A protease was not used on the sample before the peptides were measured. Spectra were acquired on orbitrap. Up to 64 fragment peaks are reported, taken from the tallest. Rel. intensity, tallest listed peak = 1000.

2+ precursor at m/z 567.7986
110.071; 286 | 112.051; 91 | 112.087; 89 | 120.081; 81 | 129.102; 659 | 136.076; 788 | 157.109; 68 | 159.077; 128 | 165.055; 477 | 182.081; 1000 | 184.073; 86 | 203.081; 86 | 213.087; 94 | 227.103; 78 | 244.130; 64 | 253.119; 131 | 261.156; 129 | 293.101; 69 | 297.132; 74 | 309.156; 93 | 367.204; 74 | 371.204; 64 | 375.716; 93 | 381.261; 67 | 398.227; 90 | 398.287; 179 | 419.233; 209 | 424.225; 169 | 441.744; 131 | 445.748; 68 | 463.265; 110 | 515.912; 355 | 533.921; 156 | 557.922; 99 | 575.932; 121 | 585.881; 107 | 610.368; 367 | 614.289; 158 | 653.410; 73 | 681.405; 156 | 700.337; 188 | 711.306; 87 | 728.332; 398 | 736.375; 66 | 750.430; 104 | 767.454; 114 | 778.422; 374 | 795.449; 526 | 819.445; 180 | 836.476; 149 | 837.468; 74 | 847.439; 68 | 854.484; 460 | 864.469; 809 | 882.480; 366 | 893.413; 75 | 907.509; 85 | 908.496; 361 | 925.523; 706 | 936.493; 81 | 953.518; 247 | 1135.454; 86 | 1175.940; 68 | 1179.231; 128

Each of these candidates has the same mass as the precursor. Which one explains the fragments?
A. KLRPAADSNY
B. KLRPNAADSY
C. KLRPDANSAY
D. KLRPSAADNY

C fits best. The b and y ion matches total 4 for A, 4 for B, 11 for C and 5 for D.

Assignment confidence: 99%
Ion assignments: 112.087 immonium R-NH3, 136.076 immonium Y, 159.077 internal-SA, 182.081 y1, 213.087 internal-PD, 253.119 y2, 381.261 b3-NH3, 398.227 b7++, 398.287 b3, 441.744 b8++, 610.368 b5, 653.410 a6, 681.405 b6, 767.454 a7, 778.422 b7-NH3, 795.449 b7, 854.484 a8, 864.469 b8-H2O, 882.480 b8, 893.413 y8, 925.523 a9, 936.493 b9-NH3, 953.518 b9